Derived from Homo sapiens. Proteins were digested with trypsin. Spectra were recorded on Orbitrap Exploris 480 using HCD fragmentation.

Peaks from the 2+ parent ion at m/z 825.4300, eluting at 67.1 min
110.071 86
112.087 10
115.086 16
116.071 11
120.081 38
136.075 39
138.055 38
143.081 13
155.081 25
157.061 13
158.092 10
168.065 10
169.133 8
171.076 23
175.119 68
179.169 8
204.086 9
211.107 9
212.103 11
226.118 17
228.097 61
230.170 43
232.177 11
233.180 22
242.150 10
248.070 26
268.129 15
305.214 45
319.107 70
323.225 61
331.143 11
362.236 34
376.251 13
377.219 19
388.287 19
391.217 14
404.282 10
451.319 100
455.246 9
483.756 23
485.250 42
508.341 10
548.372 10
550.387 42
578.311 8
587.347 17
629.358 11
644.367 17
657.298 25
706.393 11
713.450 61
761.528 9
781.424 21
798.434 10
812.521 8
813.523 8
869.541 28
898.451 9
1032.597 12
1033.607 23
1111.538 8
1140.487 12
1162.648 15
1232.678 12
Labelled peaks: {"136.075": "imm. Y", "242.150": "internal-AVA", "248.070": "b_2", "305.214": "intact tag", "319.107": "b_3", "331.143": "internal-C(cam)AV", "451.319": "y_1", "550.387": "y_2", "713.450": "y_3", "812.521": "y_4", "813.523": "y_4 isotope", "869.541": "y_5", "1032.597": "y_6", "1232.678": "y_8"}
Best candidate: SC(cam)AVAEYGVYVK(tmtpro) (high, 99%)
Precursor mass error: -0.1 ppm; Cleavages seen: 9 of 11; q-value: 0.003; Measured neutral mass: 1648.845 Da; Order not shown by the fragments: S1-C2, A5-E6